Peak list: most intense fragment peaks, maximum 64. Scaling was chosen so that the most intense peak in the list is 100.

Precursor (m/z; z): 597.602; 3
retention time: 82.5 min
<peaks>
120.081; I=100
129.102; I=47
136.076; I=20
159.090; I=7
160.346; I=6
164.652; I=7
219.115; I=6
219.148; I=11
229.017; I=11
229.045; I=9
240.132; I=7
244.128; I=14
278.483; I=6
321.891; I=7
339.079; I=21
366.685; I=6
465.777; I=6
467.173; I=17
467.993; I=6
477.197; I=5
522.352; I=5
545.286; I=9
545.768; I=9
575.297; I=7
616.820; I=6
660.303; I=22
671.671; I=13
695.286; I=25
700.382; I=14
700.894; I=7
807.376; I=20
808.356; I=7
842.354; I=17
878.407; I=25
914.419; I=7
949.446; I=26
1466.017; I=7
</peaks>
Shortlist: {"KAVMDDFAAFVEKC[Carbamidomethyl]C[Carbamidomethyl]": "almost certain"}
Modified residues: carbamidomethylation on C14 and carbamidomethylation on C15 | Elemental formula: C77H119N19O24S3 | Monoisotopic mass: 1789.7837 Da | Share of listed intensity explained: 51% | Bond coverage: 7 of 14 | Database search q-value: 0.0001 | Order not fixed by the main ion series: K1-D6, V11-E12
Identified fragments:
mz,ion
120.081,imm F
219.115,int(FA)
339.079,y2
467.173,y3
660.303,b6
695.286,y5
807.376,b7
842.354,y6
878.407,b8
949.446,b9

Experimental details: The biological material was derived from Homo sapiens. Enzyme: Lys-N. Fragmentation was carried out by HCD, with Orbitrap Eclipse as the instrument.